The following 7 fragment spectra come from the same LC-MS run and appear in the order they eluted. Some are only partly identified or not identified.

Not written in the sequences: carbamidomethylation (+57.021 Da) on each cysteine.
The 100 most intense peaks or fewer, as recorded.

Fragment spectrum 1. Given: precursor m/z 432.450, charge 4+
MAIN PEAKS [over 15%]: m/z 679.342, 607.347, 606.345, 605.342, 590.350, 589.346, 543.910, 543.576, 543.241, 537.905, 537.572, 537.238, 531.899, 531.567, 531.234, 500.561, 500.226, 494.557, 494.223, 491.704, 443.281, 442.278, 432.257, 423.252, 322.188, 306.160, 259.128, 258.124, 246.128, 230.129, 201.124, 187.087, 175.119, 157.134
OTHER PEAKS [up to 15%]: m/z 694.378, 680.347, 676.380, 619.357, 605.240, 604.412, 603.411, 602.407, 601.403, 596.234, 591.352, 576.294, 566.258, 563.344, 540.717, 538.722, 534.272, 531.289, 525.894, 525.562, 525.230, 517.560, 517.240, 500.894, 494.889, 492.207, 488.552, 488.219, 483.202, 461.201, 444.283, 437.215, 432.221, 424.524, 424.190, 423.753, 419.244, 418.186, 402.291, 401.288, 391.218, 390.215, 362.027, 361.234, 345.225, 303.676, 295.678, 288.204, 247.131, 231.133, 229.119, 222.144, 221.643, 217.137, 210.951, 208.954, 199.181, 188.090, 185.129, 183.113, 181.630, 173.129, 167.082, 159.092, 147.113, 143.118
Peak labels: no assignments
Best hit: none found

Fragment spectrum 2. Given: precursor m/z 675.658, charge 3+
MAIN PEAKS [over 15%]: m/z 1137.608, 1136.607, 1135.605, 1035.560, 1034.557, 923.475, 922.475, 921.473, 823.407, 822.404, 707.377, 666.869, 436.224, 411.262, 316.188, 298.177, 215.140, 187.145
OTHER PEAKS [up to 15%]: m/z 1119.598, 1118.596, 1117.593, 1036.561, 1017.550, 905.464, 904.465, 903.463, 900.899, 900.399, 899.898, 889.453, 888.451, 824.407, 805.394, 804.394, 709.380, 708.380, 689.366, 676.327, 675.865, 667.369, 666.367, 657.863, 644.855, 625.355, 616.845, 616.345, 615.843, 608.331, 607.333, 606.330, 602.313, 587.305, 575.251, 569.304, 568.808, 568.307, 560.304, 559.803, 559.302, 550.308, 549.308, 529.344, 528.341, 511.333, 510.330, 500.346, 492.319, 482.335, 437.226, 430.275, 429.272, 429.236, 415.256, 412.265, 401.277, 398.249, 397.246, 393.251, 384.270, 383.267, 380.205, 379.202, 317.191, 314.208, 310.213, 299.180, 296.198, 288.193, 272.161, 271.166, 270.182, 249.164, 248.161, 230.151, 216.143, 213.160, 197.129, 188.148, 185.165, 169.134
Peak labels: no assignments
Best hit: no peptide assigned
Seems to contain ions of: TLTIVDTGIGMTK (2+, m/z 675.37): 215.140 [b2], 248.161 [y2], 316.188 [b3], 379.202 [y3], 429.272 [b4], 436.224 [y4], 528.341 [b5], 549.308 [y5], 606.330 [y6], 707.377 [y7], 822.404 [y8], 921.473 [y9], 1034.557 [y10], 1135.605 [y11]

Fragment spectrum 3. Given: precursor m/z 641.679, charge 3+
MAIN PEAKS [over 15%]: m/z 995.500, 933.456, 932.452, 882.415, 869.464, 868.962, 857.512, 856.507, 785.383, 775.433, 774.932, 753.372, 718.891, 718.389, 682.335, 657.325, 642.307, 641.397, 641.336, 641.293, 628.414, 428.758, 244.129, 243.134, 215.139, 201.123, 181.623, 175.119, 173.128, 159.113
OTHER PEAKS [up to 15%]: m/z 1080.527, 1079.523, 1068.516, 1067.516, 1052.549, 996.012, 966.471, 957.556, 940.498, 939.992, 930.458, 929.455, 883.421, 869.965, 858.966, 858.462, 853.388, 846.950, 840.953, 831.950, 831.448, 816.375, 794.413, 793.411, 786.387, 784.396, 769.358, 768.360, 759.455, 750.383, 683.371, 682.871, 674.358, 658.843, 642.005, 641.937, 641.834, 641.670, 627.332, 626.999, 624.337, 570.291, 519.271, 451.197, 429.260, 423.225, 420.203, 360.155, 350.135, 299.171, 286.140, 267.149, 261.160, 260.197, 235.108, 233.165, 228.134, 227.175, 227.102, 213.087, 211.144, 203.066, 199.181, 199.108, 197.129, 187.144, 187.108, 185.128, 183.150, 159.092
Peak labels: no assignments
Best hit: no confident match
Seems to contain ions of: LSEEASQALIEAYVNMR (3+, m/z 641.99): 175.119 [y1], 201.123 [b2], 420.203 [y3], 519.271 [y4], 682.335 [y5], 753.372 [y6], 816.375 [b8], 882.415 [y7], 929.455 [b9], 995.500 [y8]

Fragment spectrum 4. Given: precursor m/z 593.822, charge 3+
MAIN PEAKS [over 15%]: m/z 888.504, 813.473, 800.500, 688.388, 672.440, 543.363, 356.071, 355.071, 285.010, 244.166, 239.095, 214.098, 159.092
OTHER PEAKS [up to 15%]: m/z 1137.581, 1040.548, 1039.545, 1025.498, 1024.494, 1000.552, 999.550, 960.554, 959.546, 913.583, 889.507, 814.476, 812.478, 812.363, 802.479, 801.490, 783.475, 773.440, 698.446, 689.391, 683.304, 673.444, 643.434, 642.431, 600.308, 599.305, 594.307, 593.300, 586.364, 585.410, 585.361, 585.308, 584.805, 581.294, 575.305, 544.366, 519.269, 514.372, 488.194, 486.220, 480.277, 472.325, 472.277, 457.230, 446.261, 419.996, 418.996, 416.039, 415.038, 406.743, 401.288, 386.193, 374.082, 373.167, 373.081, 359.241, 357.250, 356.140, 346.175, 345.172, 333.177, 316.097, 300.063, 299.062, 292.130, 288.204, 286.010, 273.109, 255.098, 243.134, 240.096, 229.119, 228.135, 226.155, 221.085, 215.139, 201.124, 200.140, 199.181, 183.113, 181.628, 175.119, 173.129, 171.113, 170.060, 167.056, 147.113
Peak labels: no assignments
Best hit: not identified
Seems to contain ions of: WWDIIDIPK (2+, m/z 593.32): 147.113 [y1], 244.166 [y2], 357.250 [y3], 373.167 [b2], 472.277 [y4], 488.194 [b3], 585.361 [y5], 698.446 [y6], 813.473 [y7], 999.550 [y8]

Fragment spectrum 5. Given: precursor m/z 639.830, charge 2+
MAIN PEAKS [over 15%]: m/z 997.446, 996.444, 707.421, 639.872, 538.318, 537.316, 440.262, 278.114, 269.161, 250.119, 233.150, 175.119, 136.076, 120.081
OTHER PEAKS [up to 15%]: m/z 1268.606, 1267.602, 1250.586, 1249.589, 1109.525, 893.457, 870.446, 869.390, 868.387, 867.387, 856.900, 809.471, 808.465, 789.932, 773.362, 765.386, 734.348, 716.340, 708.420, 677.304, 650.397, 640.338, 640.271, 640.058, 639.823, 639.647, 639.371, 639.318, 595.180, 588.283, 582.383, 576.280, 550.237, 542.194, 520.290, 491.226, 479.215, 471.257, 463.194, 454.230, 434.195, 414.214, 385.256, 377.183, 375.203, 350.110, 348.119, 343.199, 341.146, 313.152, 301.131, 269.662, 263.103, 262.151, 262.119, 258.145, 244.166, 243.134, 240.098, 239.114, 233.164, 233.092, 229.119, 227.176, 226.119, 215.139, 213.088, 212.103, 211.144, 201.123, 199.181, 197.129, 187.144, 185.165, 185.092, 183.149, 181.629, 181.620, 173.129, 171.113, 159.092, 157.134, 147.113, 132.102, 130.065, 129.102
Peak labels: no assignments
Best hit: no peptide assigned

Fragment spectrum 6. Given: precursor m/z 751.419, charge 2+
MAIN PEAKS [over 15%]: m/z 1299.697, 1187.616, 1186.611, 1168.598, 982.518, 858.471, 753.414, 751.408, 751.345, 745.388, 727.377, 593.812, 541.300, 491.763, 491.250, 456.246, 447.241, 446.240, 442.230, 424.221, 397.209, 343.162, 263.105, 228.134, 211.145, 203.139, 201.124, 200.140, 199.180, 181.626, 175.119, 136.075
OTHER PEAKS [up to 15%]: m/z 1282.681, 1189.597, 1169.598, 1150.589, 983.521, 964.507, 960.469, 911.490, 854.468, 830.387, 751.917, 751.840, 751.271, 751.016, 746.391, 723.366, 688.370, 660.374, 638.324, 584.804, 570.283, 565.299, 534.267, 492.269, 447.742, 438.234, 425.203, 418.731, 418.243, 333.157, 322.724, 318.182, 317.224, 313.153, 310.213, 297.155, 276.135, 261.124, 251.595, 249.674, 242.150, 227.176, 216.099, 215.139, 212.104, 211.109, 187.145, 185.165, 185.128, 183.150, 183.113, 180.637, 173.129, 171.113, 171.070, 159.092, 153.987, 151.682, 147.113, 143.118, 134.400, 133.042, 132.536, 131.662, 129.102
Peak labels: no assignments
Best hit: no peptide assigned

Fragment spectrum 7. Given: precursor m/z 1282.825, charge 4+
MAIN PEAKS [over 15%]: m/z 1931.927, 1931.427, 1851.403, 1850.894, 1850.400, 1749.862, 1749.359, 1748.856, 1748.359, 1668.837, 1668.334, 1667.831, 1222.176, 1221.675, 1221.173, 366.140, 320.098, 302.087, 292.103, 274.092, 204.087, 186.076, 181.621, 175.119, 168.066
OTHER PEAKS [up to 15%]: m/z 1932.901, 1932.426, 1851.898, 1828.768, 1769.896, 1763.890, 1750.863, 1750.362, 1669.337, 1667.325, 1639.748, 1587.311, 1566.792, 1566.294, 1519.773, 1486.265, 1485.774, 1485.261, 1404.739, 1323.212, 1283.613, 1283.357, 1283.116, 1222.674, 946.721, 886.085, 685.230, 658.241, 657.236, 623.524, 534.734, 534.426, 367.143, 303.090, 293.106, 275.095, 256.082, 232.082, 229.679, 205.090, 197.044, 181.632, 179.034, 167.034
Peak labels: no assignments
Best hit: unidentified

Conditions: Material from Cricetulus griseus was analysed. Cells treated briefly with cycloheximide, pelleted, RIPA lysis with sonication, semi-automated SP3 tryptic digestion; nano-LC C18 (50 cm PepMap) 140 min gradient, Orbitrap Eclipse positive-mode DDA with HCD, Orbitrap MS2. Recorded for this sample: strain: CHO-K1GS (non-antibody producing); material: cell pellet; medium: CD FortiCHO with 4 mM L-glutamine; treatment: cycloheximide before harvest; dose: 100 µg/ml for 5 min; time: 96 h (exponential phase). Protein digestion was performed with trypsin. For these measurements the instrument was Orbitrap Eclipse and fragmentation was done by HCD.